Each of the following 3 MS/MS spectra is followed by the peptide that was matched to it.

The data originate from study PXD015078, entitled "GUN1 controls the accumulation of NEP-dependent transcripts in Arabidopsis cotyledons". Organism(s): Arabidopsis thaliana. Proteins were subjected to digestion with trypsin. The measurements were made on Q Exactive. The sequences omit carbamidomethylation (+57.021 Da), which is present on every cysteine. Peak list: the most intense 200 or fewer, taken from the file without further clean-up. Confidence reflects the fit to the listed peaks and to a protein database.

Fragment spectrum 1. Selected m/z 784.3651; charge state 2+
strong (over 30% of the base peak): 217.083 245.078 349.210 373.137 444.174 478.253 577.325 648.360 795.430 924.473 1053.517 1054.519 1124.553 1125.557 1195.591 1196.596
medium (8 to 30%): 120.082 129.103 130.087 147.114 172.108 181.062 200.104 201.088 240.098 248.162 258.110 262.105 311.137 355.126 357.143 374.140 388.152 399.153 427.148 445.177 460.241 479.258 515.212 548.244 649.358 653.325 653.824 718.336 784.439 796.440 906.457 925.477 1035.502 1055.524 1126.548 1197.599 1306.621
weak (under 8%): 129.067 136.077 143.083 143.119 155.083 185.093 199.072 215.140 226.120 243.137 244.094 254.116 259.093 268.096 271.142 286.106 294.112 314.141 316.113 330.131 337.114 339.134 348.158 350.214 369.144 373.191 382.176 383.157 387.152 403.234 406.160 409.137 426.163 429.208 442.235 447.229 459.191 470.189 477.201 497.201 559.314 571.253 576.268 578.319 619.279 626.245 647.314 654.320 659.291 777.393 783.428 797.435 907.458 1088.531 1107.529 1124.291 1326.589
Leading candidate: DEQAAEEFAVETTK - very strong, 99%
Elemental formula: C66H102N16O28 | Precursor error: +6.8 ppm | Matched intensity: 83% | Bonds covered: 12 of 13 | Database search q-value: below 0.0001 | Neutral mass: 1566.716 Da
Interpreted peaks: 147.114 y1, 248.162 y2, 349.210 y3, 478.253 y4, 577.325 y5, 648.360 y6, 795.430 y7, 924.473 y8, 1053.517 y9, 1124.553 y10, 1195.591 y11, 245.078 b2, 373.137 b3, 444.174 b4, 515.212 b5, 129.103 y1-H2O, 130.087 y1-NH3, 460.241 y4-H2O, 559.314 y5-H2O, 906.457 y8-H2O, 1035.502 y9-H2O, 1107.529 y10-NH3, 1306.621 y12-NH3, 653.325 y12-H2O++, 718.336 y13-NH3++, 355.126 b3-H2O, 426.163 b4-H2O, 427.148 b4-NH3, 497.201 b5-H2O, 626.245 b6-H2O, 217.083 a2, 143.083 internal AA, 172.108 internal QA-CO, 200.104 internal QA, 201.088 internal AE, 240.098 internal EQ-H2O, 258.110 internal EQ, 259.093 internal EE, 271.142 internal QAA, 330.131 internal AEE, 348.158 internal EFA, 388.152 internal EEF-H2O, 406.160 internal EEF, 447.229 internal EFAV, 477.201 internal AEEF, 120.082 immonium F, 350.214 y3 isotope, 374.140 b3 isotope, 445.177 b4 isotope, 479.258 y4 isotope, 649.358 y6 isotope, 653.824 y12-H2O++ isotope, 654.320 y12-H2O++ 2nd isotope, 796.440 y7 isotope, 907.458 y8-H2O isotope, 925.477 y8 isotope, 1054.519 y9 isotope, 1055.524 y9 2nd isotope, 1125.557 y10 isotope, 1196.596 y11 isotope, 1197.599 y11 2nd isotope

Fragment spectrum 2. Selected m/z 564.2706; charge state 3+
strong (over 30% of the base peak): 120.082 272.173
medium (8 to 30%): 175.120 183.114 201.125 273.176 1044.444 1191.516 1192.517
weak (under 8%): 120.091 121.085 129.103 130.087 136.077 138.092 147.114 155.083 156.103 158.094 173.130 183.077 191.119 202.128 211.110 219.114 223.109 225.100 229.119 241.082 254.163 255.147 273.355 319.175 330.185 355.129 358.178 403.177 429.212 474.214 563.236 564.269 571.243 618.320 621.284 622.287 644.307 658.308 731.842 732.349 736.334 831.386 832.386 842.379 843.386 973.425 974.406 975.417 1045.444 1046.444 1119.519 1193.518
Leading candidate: EVFAMRDPTQEDPR - strong, 90%
Elemental formula: C71H111N21O25S | Precursor error: +7.0 ppm | Matched intensity: 64% | Bonds covered: 5 of 13 | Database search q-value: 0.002 | Neutral mass: 1689.790 Da
Interpreted peaks: 175.120 y1, 272.173 y2, 644.307 y5, 658.308 y11++, 731.842 y12++, 229.119 b2, 158.094 y1-NH3, 254.163 y2-H2O, 255.147 y2-NH3, 211.110 b2-H2O, 358.178 b3-H2O, 429.212 b4-H2O, 831.386 b7-H2O, 201.125 a2, 564.269 parent+++, 191.119 internal FA-CO, 219.114 internal FA, 403.177 internal MRD, 474.214 internal AMRD, 120.082 immonium F, 121.085 immonium F isotope, 202.128 a2 isotope, 273.176 y2 isotope, 732.349 y12++ isotope, 832.386 b7-H2O isotope

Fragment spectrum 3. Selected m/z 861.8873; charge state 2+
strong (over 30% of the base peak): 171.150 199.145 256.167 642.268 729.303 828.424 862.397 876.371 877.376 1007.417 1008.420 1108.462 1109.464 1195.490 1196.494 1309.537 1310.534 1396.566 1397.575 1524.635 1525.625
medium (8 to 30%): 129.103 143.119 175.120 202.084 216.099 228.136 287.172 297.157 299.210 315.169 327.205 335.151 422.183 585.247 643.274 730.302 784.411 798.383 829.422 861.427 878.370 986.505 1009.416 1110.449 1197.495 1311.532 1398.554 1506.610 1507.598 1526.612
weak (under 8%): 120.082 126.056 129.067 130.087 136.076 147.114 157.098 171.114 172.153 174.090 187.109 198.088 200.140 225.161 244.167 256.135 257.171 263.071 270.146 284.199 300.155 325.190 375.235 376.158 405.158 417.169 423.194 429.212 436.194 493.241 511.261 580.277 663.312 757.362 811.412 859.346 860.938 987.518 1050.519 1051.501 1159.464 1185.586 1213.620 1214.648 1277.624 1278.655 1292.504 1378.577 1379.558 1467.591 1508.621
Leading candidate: VVGASNSTMFSGYSCR - very strong, 99%
Elemental formula: C71H111N21O25S2 | Precursor error: +5.7 ppm | Matched intensity: 73% | Bonds covered: 14 of 15 | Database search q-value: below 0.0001 | Neutral mass: 1721.760 Da
Interpreted peaks: 175.120 y1, 335.151 y2, 422.183 y3, 585.247 y4, 642.268 y5, 729.303 y6, 876.371 y7, 1007.417 y8, 1108.462 y9, 1195.490 y10, 1309.537 y11, 1396.566 y12, 1524.635 y14, 199.145 b2, 256.167 b3, 327.205 b4, 405.158 y3-NH3, 859.346 y7-NH3, 1292.504 y11-NH3, 1506.610 y14-H2O, 1507.598 y14-NH3, 171.150 a2, 299.210 a4, 129.067 internal GA, 129.103 internal VG-CO, 157.098 internal VG, 174.090 internal SN-CO, 198.088 internal GAS-H2O, 202.084 internal SN, 216.099 internal GAS, 228.136 internal VGA, 315.169 internal VGAS, 120.082 immonium F, 136.076 immonium Y, 172.153 a2 isotope, 257.171 b3 isotope, 643.274 y5 isotope, 730.302 y6 isotope, 877.376 y7 isotope, 1008.420 y8 isotope, 1009.416 y8 2nd isotope, 1109.464 y9 isotope, 1196.494 y10 isotope, 1197.495 y10 2nd isotope, 1310.534 y11 isotope, 1311.532 y11 2nd isotope, 1397.575 y12 isotope